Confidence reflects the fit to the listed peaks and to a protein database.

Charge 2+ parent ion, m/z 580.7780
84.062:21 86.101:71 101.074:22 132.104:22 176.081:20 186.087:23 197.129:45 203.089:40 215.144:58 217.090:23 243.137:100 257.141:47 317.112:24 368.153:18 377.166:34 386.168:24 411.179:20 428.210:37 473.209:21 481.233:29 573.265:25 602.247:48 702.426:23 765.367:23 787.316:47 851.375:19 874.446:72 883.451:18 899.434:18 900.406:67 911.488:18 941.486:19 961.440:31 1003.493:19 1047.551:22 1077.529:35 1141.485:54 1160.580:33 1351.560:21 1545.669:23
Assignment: SEQQEGQLEL (confidence 99%)
Precursor error: +5.0 ppm
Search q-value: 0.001
Protein: Involucrin (IVL, P07476)
Location: 246-255
Species: Homo sapiens
Order taken from the database: S1-E2, G6-Q7
Ions assigned: 243.137 (y2-18) | 900.406 (b8) | 602.247 (b5) | 787.316 (b7) | 386.168 (int EQQ) | 217.090 (b2) | 132.104 (y1) | 101.074 (imm(Q)) | 473.209 (b4)

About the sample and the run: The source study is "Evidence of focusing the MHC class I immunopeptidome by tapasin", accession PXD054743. In terms of species, the sample is from Homo sapiens. Sample conditions: strain: LCL 721.220; material: B-lymphoblast cell line; genotype: HLA-B*44:05 W147A mutant with tapasin; extract: MHC class I immunoaffinity purified peptides, acid eluted; fraction: 4. Take into account that no protease digestion was applied to these peptides. Spectra from TripleTOF 5600.